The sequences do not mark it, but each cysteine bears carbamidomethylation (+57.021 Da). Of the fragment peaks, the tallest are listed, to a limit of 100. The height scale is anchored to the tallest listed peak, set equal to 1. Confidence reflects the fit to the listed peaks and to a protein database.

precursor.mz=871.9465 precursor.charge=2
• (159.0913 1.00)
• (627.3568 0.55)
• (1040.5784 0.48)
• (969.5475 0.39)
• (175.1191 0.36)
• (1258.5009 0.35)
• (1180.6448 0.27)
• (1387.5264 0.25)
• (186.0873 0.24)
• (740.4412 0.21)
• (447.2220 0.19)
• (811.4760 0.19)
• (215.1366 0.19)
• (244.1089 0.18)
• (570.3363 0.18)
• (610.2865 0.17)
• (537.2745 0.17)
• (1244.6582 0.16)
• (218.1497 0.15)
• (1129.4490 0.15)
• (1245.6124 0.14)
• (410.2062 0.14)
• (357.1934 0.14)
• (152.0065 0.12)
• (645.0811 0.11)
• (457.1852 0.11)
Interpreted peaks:
mz,ion
175.1191,y1
570.3363,y5
627.3568,y6
740.4412,y7
811.4760,y8
969.5475,y10
1040.5784,y11
1180.6448,y13-CH4SO
410.2062,b4-H2O
215.1366,a2
186.0873,int. AN
Peptide: ELANAGM(ox)AGTAIGPQAVR [90%]
Mods: oxidation on M7
Chemical formula: C72H123N23O25S
Explained intensity: 49%
Bonds covered: 7 of 17
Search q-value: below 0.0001
Species: Cupriavidus metallidurans

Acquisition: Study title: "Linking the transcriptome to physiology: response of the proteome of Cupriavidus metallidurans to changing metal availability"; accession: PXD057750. Sample from Cupriavidus metallidurans CH34. Experimental condition: medium: Tris-buffered mineral salt medium with sodium gluconate. Digested with trypsin. Instrument used: Orbitrap Exploris 480. Fragmentation used: HCD.